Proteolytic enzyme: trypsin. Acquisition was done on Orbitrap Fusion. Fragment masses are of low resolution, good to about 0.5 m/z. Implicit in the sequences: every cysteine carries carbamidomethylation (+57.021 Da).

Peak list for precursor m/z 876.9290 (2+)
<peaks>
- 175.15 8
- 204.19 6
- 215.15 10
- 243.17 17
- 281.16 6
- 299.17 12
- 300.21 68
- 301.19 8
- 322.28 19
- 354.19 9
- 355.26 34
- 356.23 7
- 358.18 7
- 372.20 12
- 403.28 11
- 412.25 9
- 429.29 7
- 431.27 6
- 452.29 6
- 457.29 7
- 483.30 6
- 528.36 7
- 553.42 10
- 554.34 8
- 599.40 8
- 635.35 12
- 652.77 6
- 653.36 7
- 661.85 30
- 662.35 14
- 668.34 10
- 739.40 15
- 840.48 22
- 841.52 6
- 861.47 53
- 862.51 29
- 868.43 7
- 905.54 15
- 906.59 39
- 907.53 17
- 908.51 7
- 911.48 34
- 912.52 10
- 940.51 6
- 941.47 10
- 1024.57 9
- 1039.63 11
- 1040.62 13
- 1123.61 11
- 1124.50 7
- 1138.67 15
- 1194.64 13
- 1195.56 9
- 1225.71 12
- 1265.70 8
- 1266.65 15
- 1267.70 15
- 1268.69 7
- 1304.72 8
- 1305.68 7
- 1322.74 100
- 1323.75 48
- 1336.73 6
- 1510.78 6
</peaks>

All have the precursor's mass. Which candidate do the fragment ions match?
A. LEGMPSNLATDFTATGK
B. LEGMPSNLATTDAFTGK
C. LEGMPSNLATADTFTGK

Result: C, LEGMPSNLATADTFTGK. Matching the b and y ions to the spectrum gives 14 for A, 15 for B and 17 for C.

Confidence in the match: 0.99
Labelled peaks: 204.19 [y2]; 452.29 [y4]; 553.42 [y5]; 668.34 [y6]; 739.40 [y7]; 840.48 [y8]; 911.48 [y9]; 1024.57 [y10]; 1138.67 [y11]; 1225.71 [y12]; 1322.74 [y13]; 661.85 [y13++]; 1510.78 [y15]; 243.17 [b2]; 300.21 [b3]; 431.27 [b4]; 528.36 [b5]; 1304.72 [y13-H2O]; 215.15 [a2]; 403.28 [a4]; 841.52 [y8 M+1]; 912.52 [y9 M+1]; 1323.75 [y13 M+1]